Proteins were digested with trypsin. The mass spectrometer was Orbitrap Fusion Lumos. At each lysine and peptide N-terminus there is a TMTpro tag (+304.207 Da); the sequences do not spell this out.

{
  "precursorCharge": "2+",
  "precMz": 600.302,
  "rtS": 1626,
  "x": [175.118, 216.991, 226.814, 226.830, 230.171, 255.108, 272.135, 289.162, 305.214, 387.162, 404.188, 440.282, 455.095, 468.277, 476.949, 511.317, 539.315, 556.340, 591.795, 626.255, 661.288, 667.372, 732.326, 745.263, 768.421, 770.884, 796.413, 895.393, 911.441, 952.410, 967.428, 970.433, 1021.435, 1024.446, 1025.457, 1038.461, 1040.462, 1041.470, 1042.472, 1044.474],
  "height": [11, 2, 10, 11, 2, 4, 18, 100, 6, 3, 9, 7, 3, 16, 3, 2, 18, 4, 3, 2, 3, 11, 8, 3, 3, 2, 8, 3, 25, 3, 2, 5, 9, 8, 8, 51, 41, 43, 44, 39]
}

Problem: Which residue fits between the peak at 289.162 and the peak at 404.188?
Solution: Subtraction gives 115.026, which matches the residue mass of aspartate (D) (115.027).

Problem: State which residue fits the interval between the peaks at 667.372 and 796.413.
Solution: The gap is 129.041, which matches glutamate (E), residue mass 129.043.

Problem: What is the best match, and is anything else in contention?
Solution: YAQEDNR
Confidence in the match: confident, 99%

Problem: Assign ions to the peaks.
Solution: 175.118 -> y1+, 289.162 -> y2+, 404.188 -> y3+, 661.288 -> y5+, 732.326 -> y6+, 468.277 -> b1+, 539.315 -> b2+, 667.372 -> b3+, 796.413 -> b4+, 911.441 -> b5+, 272.135 -> y2-NH3+, 387.162 -> y3-NH3+, 440.282 -> a1+, 511.317 -> a2+, 768.421 -> a4+, 305.214 -> whole tag

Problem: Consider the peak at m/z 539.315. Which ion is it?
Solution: The peak at m/z 539.315 belongs to b2+, i.e. the first 2 residues (YA), charge 1+.